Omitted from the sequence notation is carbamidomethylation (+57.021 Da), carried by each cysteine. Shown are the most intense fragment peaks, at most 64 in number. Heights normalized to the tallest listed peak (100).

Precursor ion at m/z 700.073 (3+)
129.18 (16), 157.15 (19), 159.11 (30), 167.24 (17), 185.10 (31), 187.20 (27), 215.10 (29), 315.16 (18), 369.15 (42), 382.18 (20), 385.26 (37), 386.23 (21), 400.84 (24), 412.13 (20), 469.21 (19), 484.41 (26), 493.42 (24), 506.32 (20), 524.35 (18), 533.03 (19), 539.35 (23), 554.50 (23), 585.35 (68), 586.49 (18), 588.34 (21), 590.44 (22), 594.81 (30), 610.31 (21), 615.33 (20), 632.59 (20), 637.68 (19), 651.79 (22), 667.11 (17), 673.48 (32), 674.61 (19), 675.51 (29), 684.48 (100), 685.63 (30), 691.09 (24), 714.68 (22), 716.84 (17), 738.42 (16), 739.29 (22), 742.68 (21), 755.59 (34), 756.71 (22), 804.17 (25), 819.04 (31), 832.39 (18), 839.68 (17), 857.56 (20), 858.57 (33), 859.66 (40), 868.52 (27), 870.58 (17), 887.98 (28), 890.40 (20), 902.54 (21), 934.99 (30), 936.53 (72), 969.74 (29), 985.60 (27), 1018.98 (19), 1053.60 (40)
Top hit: GGLPPAPAGVTQPSLAVTVPLR [99%]
Modified residues: none | Calculated mass: 2097.1946 Da | Matched intensity: 32% | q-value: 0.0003 | Neutral mass: 2097.197 Da | Residues the ladder does not order: G1-L3, P5-A6, A8-G9, V10-S14, P20-R22
What each peak is:
- 684.48: y6
- 936.53: y19++
- 585.35: y5
- 385.26: y3
- 755.59: y7
- 685.63: y6 isotope
- 887.98: y18++
- 868.52: y8
- 484.41: y4
- 493.42: b6
- 691.09: y13++
- 590.44: b7
- 857.56: b19++
- 157.15: y1-H2O
- 586.49: y5 isotope

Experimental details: Taxonomy: Methylorubrum extorquens PA1. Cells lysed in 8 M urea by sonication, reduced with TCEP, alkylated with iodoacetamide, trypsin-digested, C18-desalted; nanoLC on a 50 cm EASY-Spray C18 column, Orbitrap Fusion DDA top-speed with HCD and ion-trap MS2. Experimental condition: strain: PA1; material: bacterial cells. Protease: trypsin. Peptides were fragmented with HCD and the spectra were recorded on Orbitrap Fusion. Fragments were measured at unit resolution, so match them within 0.5 m/z.